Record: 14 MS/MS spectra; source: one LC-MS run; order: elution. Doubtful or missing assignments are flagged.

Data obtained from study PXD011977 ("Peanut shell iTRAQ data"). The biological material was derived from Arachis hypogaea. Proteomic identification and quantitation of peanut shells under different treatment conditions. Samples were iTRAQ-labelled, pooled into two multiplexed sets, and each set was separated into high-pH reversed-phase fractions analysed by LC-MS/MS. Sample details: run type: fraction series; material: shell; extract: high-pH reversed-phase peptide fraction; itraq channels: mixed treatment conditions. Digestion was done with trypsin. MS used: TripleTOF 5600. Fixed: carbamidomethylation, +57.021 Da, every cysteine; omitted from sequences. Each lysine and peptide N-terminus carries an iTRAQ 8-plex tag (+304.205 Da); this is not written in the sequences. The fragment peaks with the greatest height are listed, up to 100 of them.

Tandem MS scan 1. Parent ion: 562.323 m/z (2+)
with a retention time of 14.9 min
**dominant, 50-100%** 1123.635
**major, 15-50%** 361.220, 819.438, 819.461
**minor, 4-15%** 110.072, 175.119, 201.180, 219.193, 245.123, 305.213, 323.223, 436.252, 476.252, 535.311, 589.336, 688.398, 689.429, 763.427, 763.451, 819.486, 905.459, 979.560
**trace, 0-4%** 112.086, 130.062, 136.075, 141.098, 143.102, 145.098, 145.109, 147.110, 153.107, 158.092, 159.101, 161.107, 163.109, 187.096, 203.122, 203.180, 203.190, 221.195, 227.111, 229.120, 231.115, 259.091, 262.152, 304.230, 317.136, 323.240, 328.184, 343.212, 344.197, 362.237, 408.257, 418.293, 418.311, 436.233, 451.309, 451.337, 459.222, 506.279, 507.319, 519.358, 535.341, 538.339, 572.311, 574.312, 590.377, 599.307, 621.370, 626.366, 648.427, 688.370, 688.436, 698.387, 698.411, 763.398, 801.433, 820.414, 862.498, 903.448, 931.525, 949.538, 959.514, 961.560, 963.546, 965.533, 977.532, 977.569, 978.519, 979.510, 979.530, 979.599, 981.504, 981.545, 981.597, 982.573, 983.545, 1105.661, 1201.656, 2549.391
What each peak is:
175.12  y1
262.15  y2
361.22  y3
476.25  y4
589.34  y5
688.40  y6
436.25  b1
535.31  b2
763.43  b4
862.50  b5
949.54  b6
158.09  y1-17
245.12  y2-17
343.21  y3-18
344.20  y3-17
459.22  y4-17
572.31  y5-17
931.53  b6-18
408.26  a1
507.32  a2
112.09  immonium R-17
305.21  whole tag
Top candidate: MVIDVSR (0.90)
Calculated monoisotopic mass: 1122.6374 Da
Intensity explained: 27%
Precursor neutral mass: 1122.631 Da
Order not fixed by the main ion series: none

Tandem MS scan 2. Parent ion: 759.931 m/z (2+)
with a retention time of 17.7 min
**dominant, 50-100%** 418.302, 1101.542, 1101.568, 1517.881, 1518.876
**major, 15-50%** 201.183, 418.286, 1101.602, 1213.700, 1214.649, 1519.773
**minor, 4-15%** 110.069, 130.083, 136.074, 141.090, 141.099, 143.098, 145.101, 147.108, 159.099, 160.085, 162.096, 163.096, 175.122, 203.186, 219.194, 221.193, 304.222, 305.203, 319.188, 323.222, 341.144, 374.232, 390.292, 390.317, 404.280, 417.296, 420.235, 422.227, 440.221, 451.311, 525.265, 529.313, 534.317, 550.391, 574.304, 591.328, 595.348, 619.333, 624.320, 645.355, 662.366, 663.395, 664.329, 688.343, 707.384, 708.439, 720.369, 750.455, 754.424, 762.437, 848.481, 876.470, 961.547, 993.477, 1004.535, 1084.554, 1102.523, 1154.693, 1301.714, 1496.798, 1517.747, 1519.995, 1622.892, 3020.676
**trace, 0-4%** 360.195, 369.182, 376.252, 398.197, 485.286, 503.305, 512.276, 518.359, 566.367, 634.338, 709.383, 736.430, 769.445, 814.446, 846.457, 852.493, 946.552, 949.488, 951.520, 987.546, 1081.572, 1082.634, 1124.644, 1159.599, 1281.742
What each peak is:
175.12  y1
591.33  y5
662.37  y6
876.47  y8
1004.54  y9
1101.57  y10
418.30  b1
1082.63  b8
420.24  y3-17
574.30  y5-17
645.36  y6-17
1084.55  y10-17
1518.88  precursor
440.22  PQDV internal
136.07  immonium Y
Top candidate: IPQDVAPGVYR (0.85)
Calculated monoisotopic mass: 1517.8509 Da
Intensity explained: 30%
Precursor neutral mass: 1517.847 Da
Order not fixed by the main ion series: D4-V5, P7-G8, V9-Y10

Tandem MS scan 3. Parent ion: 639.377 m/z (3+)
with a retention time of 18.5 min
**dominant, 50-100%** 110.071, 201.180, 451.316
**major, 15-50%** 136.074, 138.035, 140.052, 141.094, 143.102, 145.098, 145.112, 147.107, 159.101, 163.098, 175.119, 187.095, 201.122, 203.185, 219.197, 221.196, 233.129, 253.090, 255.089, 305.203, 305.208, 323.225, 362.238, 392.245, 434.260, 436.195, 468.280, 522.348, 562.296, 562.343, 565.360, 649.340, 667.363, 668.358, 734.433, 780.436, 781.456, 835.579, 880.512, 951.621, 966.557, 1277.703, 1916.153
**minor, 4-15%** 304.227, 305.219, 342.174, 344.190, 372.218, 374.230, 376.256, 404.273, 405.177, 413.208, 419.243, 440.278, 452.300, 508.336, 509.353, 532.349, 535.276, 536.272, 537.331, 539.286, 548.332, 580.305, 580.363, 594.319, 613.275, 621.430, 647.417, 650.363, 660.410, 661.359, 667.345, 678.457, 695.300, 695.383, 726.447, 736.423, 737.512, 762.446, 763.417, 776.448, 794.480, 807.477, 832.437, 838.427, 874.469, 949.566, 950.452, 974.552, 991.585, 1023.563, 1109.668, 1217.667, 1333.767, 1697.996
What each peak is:
451.32  y1
522.35  y2
726.45  y10^2
562.30  b2
649.34  b3
136.07  immonium Y
Top candidate: CPSVRYLTIAK (0.20); else AQYVSLDLRNK at M+1 (0.10)
Precursor neutral mass: 1915.109 Da

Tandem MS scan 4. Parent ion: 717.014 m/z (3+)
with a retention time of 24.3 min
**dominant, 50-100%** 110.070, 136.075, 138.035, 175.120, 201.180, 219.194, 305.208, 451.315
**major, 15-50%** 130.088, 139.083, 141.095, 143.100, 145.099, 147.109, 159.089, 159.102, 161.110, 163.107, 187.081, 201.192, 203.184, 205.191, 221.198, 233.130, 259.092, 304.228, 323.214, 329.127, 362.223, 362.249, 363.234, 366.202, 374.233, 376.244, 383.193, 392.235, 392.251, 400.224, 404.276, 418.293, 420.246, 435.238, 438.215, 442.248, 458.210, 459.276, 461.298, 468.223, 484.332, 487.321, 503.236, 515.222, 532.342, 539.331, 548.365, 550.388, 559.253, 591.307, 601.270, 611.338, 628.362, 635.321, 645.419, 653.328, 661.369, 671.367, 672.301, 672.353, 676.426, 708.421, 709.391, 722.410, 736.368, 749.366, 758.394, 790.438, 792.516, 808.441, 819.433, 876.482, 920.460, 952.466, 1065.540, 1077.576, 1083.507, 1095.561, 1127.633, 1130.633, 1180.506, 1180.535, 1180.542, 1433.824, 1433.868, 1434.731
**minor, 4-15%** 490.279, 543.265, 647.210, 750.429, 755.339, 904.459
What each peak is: -
Top candidate: no confident match
Precursor neutral mass: 2148.020 Da

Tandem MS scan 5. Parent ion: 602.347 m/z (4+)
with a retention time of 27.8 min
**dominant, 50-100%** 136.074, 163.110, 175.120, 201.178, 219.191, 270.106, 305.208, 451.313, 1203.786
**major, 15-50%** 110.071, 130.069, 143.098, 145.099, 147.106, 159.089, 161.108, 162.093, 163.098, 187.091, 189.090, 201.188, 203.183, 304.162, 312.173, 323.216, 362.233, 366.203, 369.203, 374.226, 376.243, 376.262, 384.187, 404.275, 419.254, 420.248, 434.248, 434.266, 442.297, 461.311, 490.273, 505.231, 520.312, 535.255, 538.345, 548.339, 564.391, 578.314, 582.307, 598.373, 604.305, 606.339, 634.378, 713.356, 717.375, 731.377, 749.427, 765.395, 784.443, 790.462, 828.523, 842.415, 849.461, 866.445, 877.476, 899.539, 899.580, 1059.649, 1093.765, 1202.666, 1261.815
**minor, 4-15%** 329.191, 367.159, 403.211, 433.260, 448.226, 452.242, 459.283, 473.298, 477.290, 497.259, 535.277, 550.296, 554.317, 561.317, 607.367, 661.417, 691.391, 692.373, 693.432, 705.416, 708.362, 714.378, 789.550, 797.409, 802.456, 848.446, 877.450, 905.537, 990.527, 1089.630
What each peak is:
175.12  y1
304.16  y2
433.26  y4^2
490.27  y5^2
420.25  b1
691.39  b4
790.46  b5
705.42  b10-18^2
Top candidate: DSIAVMRPPRNEKER (0.40)
Precursor neutral mass: 2405.359 Da

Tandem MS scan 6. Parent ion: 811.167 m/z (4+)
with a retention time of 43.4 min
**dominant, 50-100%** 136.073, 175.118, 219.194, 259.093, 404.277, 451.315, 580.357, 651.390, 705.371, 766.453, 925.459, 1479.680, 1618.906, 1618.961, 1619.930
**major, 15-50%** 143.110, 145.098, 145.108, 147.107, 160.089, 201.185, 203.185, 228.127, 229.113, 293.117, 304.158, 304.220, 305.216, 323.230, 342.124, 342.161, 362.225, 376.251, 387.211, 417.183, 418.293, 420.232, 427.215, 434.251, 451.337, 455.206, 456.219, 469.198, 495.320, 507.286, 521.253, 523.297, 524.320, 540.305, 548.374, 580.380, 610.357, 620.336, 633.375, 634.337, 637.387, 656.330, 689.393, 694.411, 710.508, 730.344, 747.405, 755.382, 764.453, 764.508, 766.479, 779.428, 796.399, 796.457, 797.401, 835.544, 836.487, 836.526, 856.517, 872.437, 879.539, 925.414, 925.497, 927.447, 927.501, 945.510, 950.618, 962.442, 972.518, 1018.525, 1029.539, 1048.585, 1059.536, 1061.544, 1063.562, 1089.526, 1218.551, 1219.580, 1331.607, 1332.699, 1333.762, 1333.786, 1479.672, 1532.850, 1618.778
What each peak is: -
Top candidate: unidentified
Precursor neutral mass: 3240.639 Da

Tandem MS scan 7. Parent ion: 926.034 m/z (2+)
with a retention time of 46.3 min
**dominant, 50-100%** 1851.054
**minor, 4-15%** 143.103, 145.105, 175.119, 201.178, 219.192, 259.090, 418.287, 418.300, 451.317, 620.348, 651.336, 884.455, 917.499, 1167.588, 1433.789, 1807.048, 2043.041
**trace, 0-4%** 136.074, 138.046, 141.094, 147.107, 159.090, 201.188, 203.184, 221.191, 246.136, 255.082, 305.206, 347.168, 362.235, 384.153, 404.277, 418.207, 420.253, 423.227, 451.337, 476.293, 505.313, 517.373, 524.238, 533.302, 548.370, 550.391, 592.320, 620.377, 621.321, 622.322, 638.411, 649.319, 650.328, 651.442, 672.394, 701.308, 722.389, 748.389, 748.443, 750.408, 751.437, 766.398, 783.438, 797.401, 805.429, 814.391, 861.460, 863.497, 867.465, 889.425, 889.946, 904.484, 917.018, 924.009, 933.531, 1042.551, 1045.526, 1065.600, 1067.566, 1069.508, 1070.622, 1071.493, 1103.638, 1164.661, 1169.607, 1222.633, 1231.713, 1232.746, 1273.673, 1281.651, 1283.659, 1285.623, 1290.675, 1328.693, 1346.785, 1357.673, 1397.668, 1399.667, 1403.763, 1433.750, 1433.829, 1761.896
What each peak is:
175.12  y1
1103.64  y10
1231.71  y11
1433.79  y13
418.30  b1
620.35  b3
805.43  b5
1065.60  b7
1164.66  b8
917.02  precursor-18^2
Top candidate: LSDQGLFVVNLVSR (0.70)
Precursor neutral mass: 1850.053 Da

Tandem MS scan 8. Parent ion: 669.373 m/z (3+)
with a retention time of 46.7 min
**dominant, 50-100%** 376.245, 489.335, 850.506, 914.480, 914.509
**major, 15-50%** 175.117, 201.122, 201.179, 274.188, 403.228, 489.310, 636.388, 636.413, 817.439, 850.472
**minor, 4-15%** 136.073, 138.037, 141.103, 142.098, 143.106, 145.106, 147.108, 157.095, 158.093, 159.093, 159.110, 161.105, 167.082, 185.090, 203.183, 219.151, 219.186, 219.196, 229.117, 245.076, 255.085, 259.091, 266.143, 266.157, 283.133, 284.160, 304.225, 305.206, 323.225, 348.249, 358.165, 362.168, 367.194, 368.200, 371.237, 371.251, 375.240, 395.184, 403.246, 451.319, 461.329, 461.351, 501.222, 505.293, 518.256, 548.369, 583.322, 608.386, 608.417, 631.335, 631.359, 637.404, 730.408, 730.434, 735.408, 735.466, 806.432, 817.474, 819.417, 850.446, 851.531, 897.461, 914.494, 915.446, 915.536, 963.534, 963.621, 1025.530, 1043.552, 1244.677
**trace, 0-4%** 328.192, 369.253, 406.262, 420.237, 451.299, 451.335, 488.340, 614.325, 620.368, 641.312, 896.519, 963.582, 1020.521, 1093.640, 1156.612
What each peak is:
175.12  y1
274.19  y2
403.23  y3
518.26  y4
631.34  y5
730.41  y6
817.44  y7
914.49  y8
1043.55  y9
1156.61  y10
376.25  b1
489.34  b2
636.41  b3
735.47  b4
850.51  b5
963.58  b6
158.09  y1-17
501.22  y4-17
614.33  y5-17
897.46  y8-17
1025.53  y9-18
348.25  a1
608.42  a3
284.16  PSV internal
362.17  FVD internal
641.31  PSVIDE internal
Top candidate: AIFVDLEPSVIDEVR (0.99)
Calculated monoisotopic mass: 2005.1039 Da
Intensity explained: 40%
Precursor neutral mass: 2005.097 Da
Order not fixed by the main ion series: none

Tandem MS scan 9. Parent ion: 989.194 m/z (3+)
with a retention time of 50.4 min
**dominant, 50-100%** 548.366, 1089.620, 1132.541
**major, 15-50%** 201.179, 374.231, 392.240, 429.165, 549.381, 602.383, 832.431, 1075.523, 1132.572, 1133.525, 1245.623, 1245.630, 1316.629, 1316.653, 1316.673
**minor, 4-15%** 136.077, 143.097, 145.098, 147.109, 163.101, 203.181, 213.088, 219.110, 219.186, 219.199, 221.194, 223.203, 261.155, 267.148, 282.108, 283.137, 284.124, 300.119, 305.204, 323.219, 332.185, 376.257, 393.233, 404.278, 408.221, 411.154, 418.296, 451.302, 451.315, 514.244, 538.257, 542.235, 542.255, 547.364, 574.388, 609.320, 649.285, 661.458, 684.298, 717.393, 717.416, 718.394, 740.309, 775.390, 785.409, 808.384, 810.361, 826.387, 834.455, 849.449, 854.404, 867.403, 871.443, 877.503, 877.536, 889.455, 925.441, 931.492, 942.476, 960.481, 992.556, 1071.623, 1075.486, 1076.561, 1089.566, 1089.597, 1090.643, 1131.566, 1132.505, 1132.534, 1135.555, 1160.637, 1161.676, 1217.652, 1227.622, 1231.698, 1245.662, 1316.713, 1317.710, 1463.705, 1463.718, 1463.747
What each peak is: -
Top candidate: unidentified
Precursor neutral mass: 2964.560 Da

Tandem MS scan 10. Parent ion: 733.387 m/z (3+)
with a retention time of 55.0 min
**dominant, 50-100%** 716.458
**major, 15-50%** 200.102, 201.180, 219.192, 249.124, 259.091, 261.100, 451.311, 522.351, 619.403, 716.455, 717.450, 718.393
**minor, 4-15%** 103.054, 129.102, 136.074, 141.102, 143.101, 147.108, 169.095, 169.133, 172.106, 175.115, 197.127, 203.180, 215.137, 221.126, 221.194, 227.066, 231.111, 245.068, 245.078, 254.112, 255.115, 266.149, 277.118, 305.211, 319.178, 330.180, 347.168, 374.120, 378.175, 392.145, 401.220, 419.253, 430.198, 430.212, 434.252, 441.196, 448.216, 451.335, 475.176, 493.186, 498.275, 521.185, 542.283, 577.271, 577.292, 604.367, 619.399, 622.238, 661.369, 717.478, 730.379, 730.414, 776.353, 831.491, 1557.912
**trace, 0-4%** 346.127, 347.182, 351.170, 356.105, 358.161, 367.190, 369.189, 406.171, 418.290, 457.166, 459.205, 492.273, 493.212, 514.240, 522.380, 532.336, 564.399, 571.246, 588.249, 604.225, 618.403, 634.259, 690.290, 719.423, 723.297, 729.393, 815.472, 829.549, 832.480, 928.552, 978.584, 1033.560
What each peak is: -
Top candidate: no reliable match
Precursor neutral mass: 2197.139 Da

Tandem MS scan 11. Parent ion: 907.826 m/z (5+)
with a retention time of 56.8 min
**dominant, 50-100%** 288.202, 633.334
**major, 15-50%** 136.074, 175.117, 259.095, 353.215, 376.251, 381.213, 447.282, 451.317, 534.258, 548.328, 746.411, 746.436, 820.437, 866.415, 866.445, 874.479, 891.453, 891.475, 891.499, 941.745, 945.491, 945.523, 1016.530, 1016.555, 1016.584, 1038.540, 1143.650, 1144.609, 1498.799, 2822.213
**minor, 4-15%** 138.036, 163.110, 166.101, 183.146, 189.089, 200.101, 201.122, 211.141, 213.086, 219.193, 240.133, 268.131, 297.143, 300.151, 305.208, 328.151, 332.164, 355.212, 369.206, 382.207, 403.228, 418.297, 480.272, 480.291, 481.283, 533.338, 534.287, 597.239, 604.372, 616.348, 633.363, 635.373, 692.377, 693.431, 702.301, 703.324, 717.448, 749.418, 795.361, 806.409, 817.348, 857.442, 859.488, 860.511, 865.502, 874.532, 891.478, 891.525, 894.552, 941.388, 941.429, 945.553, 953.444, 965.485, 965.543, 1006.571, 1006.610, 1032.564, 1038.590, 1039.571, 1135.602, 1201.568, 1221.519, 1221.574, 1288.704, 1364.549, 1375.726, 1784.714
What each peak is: -
Top candidate: unidentified
Precursor neutral mass: 4534.094 Da

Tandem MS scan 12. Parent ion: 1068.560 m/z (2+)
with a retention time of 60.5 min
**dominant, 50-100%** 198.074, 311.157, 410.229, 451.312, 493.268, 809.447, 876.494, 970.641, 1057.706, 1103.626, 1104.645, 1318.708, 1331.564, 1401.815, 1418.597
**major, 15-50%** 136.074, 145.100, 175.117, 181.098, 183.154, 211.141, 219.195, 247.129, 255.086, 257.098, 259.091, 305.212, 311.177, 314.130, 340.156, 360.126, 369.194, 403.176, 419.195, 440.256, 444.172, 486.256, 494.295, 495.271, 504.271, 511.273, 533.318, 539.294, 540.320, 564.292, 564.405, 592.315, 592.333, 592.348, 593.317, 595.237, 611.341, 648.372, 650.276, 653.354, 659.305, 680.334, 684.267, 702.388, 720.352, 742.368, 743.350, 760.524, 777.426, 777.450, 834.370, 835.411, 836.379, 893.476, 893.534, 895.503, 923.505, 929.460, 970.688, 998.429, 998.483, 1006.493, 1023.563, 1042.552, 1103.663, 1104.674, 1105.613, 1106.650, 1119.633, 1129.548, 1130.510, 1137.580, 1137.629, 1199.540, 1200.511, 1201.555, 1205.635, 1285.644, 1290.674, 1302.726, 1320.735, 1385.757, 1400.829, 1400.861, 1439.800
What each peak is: -
Top candidate: no reliable match
Precursor neutral mass: 2135.105 Da

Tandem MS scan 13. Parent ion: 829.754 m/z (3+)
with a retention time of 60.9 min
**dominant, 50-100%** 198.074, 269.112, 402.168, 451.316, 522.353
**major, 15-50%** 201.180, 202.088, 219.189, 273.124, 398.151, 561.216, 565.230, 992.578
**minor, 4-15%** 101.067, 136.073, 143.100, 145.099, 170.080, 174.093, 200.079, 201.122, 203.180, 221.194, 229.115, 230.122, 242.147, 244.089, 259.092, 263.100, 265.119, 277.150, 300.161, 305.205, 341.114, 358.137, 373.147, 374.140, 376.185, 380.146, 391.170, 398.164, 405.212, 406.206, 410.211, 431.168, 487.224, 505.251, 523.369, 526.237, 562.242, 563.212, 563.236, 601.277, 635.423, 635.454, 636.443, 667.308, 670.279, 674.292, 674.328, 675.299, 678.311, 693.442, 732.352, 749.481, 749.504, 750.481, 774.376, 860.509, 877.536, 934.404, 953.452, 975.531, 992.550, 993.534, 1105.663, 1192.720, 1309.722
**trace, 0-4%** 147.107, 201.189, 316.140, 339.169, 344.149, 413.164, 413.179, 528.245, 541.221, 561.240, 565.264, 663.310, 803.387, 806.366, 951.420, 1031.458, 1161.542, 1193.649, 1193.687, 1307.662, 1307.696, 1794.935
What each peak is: -
Top candidate: not identified
Precursor neutral mass: 2486.240 Da

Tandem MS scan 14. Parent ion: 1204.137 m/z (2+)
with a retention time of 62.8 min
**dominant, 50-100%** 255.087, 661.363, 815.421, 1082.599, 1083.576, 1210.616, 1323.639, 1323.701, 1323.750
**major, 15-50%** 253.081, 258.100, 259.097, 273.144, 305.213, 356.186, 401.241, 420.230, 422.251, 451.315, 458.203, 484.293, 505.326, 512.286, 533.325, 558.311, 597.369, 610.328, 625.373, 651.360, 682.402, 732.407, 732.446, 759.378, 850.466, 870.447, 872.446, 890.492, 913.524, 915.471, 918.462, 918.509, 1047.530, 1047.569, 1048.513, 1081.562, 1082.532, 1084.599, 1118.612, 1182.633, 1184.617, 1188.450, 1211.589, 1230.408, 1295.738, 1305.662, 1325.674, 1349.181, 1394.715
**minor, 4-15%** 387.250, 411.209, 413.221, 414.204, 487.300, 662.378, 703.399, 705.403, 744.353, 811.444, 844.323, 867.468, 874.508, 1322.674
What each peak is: -
Top candidate: unassigned
Precursor neutral mass: 2406.259 Da